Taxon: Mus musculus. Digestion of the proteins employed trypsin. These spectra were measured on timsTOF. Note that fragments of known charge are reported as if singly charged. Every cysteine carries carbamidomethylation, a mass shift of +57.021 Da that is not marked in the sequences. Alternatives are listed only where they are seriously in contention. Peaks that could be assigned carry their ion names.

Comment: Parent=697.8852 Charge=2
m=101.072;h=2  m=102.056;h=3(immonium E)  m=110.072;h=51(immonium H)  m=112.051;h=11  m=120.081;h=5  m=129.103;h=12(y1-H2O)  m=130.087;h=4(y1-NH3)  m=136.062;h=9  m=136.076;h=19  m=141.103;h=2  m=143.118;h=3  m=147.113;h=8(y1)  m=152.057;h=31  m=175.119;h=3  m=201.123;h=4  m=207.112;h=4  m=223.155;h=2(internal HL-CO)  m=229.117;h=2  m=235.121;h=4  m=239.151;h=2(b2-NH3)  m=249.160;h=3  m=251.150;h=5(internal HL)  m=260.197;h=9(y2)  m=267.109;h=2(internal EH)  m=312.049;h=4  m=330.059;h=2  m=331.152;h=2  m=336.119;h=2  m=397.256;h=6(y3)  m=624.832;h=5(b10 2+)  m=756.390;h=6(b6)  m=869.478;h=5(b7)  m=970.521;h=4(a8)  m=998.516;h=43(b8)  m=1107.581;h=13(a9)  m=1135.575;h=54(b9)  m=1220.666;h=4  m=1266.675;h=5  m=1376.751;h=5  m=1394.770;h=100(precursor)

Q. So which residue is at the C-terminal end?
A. Residue: lysine (K).

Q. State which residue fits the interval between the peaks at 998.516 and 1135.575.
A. Difference 137.059, in line with histidine (H) (residue mass 137.059).

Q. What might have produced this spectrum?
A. {"VRELEELEHLK": "99%"}

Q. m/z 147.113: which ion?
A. The signal at m/z 147.113 corresponds to y1, namely the last residue (K), charge 1+.